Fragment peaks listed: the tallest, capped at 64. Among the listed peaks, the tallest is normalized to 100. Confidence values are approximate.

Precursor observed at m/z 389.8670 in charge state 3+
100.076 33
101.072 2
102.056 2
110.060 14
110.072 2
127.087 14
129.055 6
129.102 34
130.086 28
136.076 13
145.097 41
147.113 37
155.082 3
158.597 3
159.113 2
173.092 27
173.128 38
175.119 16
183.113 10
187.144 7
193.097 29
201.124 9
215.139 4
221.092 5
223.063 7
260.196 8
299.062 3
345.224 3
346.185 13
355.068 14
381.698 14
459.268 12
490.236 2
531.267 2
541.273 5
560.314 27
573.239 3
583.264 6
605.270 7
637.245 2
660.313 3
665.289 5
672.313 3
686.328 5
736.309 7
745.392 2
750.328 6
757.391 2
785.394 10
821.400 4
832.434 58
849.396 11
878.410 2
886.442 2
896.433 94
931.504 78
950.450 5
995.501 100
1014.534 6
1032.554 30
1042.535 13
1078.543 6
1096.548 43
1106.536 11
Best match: ATVSMRDM(ox)LK
How sure: 0.55
Other candidates: ATVSM(ox)RDMLK (0.40)
Protein match: Small ribosomal subunit protein uS2 (rpsB, P0A7V2); Organism: Escherichia coli; Precursor neutral mass: 1166.579 Da
Identified fragments (top candidate): {"y8+": 995.501, "y7+": 896.433, "y8-CH4SO+": 931.504, "y7-CH4SO+": 832.434, "y9+": 1096.548, "a2+": 145.097, "y1+": 147.113, "y1-H2O+": 129.102, "y9-CH4SO+": 1032.554, "y1-NH3+": 130.086, "b2+": 173.092, "y2+": 260.196, "y9-H2O+": 1078.543, "b2-H2O+": 155.082, "b5+": 490.236}

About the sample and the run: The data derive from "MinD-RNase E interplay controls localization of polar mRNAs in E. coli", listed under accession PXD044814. Species sampled: Escherichia coli. The peptides result from digestion with trypsin. Measurements were performed with Q Exactive Plus as the instrument. The software merged each recognised isotope cluster into one peak at charge 1.